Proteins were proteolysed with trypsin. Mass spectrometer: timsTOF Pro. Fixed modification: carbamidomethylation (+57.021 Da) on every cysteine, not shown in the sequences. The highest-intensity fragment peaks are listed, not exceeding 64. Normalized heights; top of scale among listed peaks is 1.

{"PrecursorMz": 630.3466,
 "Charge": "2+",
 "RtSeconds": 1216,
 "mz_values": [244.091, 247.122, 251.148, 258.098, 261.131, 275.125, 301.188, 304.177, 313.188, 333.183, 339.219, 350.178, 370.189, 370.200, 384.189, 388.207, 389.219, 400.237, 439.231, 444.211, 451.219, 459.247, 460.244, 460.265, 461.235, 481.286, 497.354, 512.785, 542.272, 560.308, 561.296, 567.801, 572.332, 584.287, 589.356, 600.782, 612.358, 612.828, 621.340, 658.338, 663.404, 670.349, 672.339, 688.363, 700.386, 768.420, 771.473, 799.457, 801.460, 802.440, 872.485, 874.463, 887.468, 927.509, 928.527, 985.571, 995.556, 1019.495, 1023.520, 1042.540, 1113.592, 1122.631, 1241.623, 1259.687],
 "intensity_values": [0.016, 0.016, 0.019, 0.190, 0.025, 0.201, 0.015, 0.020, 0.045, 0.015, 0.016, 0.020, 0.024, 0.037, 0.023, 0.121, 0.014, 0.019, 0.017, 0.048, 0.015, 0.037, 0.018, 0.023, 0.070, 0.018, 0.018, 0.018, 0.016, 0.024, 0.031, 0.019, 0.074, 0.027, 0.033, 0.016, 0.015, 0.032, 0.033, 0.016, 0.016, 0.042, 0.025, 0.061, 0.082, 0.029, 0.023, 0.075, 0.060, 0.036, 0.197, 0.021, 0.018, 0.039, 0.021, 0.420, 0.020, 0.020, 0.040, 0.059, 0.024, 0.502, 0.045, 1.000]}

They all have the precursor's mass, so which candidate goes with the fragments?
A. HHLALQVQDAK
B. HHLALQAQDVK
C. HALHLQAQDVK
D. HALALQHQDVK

HHLALQVQDAK (A).

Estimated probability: 99%
Peak labels: 244.091 (int(QD)); 251.148 (int(HL)); 275.125 (b2+); 313.188 (int(ALQ)); 333.183 (y3+); 370.200 (b3-H2O+); 388.207 (b3+); 400.237 (b7++); 444.211 (y4-NH3+); 459.247 (b4+); 461.235 (y4+); 560.308 (y5+); 572.332 (b5+); 621.340 (parent-H2O++); 670.349 (y6-H2O+); 688.363 (y6+); 700.386 (b6+); 799.457 (b7+); 801.460 (y7+); 872.485 (y8+); 927.509 (b8+); 985.571 (y9+); 1042.540 (b9+); 1113.592 (b10+); 1122.631 (y10+); 1259.687 (parent+)